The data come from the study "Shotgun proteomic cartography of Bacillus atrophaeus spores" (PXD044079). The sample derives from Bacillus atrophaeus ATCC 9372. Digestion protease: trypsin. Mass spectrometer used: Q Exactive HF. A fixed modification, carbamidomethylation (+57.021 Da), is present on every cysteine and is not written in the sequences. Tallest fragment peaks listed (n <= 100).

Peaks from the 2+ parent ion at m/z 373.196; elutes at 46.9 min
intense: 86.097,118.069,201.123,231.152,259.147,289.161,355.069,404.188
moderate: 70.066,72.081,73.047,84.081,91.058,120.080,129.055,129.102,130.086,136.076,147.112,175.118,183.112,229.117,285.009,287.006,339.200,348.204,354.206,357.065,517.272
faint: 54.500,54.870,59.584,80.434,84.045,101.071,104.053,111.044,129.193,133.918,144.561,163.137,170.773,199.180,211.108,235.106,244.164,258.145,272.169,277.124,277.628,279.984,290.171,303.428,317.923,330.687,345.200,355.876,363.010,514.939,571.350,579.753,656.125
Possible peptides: {"DLIDGGR": 0.95}
Modifications: none | Calculated monoisotopic mass: 744.3766 Da | Explained intensity: 30% | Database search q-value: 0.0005 | Residues the ladder does not order: D1-L2
Fragment ions:
86.097	Imm-L/I
175.118	y(1)
201.123	a(2)
211.108	b(2)-H2O
229.117	b(2)
289.161	y(3)
404.188	y(4)
517.272	y(5)